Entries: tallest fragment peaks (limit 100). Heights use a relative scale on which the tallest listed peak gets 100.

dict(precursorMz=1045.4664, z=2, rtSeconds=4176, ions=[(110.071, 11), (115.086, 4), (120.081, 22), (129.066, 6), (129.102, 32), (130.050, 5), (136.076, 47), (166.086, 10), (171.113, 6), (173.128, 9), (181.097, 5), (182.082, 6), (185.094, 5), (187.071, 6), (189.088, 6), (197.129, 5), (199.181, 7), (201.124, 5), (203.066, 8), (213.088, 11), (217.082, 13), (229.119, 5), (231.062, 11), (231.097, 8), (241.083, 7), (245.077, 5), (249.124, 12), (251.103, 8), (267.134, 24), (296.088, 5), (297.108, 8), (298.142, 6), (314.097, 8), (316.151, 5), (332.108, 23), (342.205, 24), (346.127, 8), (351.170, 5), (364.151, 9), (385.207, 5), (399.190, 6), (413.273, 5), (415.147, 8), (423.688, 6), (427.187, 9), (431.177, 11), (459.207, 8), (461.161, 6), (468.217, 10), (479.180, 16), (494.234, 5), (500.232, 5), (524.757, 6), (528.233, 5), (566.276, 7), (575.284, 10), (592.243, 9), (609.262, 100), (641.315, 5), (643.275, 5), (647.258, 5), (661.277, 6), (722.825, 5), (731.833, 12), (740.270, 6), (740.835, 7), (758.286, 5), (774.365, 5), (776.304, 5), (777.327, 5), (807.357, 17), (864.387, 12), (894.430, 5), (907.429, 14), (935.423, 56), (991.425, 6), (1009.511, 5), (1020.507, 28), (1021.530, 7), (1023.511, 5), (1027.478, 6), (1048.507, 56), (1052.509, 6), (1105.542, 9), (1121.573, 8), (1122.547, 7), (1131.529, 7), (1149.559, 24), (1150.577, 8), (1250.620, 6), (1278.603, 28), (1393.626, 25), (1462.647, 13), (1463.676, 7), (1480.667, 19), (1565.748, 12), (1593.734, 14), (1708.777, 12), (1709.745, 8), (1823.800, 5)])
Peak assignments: y1 +F = 166.09, y2 +T = 267.13, b4 = 494.23, b5 +D = 609.26, b7 +PT = 807.36, b8 +G = 864.39, b9 +A = 935.42, b9++ = 468.22, b10 +L = 1048.51, b10++ = 524.76, b11 +T = 1149.56, b11++ = 575.28, b12 +E = 1278.60, b13 +D = 1393.63, b14 +S = 1480.67, b14++ = 740.84, b15 +I = 1593.73, b16 +D = 1708.78, b17 +D = 1823.80, y2-H2O = 249.12, y3-H2O = 364.15, y4-H2O = 479.18, y14-H2O = 1463.68, b5-NH3 = 592.24, b9-H2O++ = 459.21, b11-H2O = 1131.53, b11-H2O++ = 566.28, b14-H2O = 1462.65, b14-H2O++ = 731.83, a9 = 907.43, a10 = 1020.51, a15 = 1565.75, internal GA = 129.07, internal SI-CO = 173.13, internal DP-CO = 185.09, internal DT-CO = 189.09, internal SI = 201.12, internal SD = 203.07, internal DP = 213.09, internal DT = 217.08, internal ID = 229.12, internal DD = 231.06, internal TE = 231.10, internal ED = 245.08, internal YS = 251.10, internal DSI-H2O = 298.14, internal EDS-H2O = 314.10, internal DSI = 316.15, internal EDS = 332.11, internal TED = 346.13, internal DSID = 431.18, immonium F = 120.08, immonium Y = 136.08
Best candidate: RYSSDPTGALTEDSIDDTF
Probability correct: 99%
Formula: C88H132N22O37; Calculated monoisotopic mass: 2088.9124 Da; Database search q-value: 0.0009; From protein: Epidermal growth factor receptor (EGFR, P00533); Location: 1068-1086; Precursor neutral mass: 2088.918 Da; Order not fixed by the main ion series: R1-S4, P6-T7

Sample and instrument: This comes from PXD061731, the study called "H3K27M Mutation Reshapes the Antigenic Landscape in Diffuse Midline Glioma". The sample was taken from Homo sapiens. Sample details: strain: BT245; material: cells; genotype: H3K27M knockout (mutant H3F3A allele disrupted); health: diffuse midline glioma, H3K27-altered; treatment: untreated; medium: tumour stem medium; extract: HLA class I immunoprecipitation (W6/32). Digestion protocol: none (no protease). Fragment spectra were generated by HCD and measured on Orbitrap Exploris 480.